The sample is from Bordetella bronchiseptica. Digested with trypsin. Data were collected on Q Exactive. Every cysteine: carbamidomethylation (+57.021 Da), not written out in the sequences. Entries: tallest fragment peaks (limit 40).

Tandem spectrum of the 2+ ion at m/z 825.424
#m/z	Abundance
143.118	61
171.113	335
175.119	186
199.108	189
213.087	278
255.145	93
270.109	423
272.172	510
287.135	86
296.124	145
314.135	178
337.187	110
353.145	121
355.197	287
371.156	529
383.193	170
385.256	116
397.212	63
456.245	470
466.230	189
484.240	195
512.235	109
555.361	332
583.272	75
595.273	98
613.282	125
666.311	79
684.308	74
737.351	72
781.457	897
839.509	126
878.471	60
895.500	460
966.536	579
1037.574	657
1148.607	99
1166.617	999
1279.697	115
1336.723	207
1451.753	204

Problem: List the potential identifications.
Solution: TPDGIEAANPEGLIPR
How sure: confident

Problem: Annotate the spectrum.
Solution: {"175.119": "y1", "272.172": "y2", "385.256": "y3", "555.361": "y5", "781.457": "y7", "895.500": "y8", "966.536": "y9", "1037.574": "y10", "1166.617": "y11", "1279.697": "y12", "1336.723": "y13", "1451.753": "y14", "199.108": "b2", "314.135": "b3", "371.156": "b4", "484.240": "b5", "613.282": "b6", "255.145": "y2-NH3", "878.471": "y8-NH3", "1148.607": "y11-H2O", "296.124": "b3-H2O", "353.145": "b4-H2O", "466.230": "b5-H2O", "595.273": "b6-H2O", "666.311": "b7-H2O", "737.351": "b8-H2O", "171.113": "a2", "456.245": "a5", "213.087": "int PD", "270.109": "int PDG", "383.193": "int PDGI", "512.235": "int PDGIE", "583.272": "int PDGIEA"}

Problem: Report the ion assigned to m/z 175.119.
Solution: Peak at m/z 175.119, assigned y1: the last residue (R), charge 1+.